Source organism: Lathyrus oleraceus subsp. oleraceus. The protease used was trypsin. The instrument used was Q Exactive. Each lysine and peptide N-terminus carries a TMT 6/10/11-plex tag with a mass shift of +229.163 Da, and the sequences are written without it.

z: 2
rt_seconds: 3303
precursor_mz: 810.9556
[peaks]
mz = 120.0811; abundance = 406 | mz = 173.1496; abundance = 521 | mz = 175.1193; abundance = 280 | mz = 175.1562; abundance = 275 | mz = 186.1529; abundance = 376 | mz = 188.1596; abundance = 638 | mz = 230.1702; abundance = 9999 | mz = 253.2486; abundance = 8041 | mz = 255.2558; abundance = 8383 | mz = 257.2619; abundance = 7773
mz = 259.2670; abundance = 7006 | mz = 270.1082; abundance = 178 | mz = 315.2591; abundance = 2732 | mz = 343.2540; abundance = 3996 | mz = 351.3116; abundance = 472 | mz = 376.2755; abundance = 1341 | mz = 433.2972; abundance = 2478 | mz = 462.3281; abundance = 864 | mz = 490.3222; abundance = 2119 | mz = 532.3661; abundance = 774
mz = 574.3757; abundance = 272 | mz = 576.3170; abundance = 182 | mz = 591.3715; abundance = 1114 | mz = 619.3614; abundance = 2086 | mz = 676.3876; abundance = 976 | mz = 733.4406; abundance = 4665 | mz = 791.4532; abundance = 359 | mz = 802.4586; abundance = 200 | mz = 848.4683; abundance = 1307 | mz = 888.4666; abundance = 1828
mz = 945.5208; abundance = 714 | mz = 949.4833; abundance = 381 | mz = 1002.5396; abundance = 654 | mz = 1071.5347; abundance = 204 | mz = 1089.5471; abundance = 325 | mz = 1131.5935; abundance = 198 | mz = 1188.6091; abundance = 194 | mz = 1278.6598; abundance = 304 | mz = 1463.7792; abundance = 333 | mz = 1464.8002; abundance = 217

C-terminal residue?
K (lysine).

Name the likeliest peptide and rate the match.
#1 LFEGPN[+0.9840]GGSVGK, probability 99%

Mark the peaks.
120.0811 = imm. F, 230.1702 = whole tag, 270.1082 = int GPN[+0.9840], 315.2591 = a1, 343.2540 = b1, 376.2755 = y1, 433.2972 = y2, 462.3281 = a2, 490.3222 = b2, 532.3661 = y3, 591.3715 = a3, 619.3614 = b3, 676.3876 = b4, 733.4406 = y6, 848.4683 = y7, 888.4666 = b6, 945.5208 = y8, 1002.5396 = y9, 1071.5347 = b9-H2O, 1089.5471 = b9, 1131.5935 = y10, 1188.6091 = b10, 1278.6598 = y11

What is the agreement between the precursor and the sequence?
The calculated m/z equals 810.9535; accordingly, the error equals +2.6 ppm.

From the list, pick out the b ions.
b1, b2, b3, b4, b6, b9 and b10.

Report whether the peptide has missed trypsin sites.
No missed sites.

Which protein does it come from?
ABA-responsive protein ABR18 (Q06930, Pisum sativum), residues 104 to 115; it is shared, with other genes numbering 3.